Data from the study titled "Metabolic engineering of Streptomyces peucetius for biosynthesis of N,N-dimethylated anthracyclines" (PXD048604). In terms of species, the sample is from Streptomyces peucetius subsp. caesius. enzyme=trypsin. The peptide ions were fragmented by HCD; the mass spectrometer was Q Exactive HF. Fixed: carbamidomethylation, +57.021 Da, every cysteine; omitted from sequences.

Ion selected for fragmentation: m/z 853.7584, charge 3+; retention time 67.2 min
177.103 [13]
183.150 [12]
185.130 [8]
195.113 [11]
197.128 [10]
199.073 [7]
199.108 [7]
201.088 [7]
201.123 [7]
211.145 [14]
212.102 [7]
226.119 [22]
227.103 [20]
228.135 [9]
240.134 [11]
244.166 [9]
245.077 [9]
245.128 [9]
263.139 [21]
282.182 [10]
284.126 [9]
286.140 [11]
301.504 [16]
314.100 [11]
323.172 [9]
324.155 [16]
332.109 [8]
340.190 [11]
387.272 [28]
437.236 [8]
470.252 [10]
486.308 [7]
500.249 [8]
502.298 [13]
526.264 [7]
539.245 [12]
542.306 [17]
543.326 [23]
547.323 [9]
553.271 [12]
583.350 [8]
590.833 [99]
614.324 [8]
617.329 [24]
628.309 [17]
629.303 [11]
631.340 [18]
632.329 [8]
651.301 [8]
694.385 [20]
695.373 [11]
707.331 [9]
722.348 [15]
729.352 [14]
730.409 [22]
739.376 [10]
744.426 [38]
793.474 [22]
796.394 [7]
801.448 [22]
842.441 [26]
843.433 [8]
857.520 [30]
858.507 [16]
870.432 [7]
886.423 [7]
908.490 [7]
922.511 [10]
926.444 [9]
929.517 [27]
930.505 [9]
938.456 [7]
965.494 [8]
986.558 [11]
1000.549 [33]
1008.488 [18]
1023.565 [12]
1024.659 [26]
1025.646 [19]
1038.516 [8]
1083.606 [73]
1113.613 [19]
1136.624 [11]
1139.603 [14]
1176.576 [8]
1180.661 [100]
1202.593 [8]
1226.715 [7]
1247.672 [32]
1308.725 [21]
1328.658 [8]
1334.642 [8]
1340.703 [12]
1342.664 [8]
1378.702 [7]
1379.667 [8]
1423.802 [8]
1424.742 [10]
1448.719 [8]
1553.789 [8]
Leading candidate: LNTGNPAAFGFECPPEILEDVLR, probability 99%
Modified residues: only the fixed ones | Elemental formula: C114H175N29O36S | Calculated mass: 2558.2475 Da | Error: +2.3 ppm | Observed mass: 2558.253 Da
Fragment assignments: [(387.272, "y3 +VLR"), (502.298, "y4 +D"), (631.340, "y5 +E"), (744.426, "y6 +L"), (857.520, "y7 +I"), (986.558, "y8 +E"), (1083.606, "y9 +P"), (542.306, "y9++"), (1180.661, "y10 +P"), (590.833, "y10++"), (1340.703, "y11 +C"), (228.135, "b2 +LN"), (500.249, "b5 +TGN"), (739.376, "b8 +PAA"), (614.324, "y5-NH3"), (722.348, "b8-NH3"), (926.444, "b10-NH3"), (240.134, "int. PAA"), (324.155, "int. PPE"), (340.190, "int. PEI")]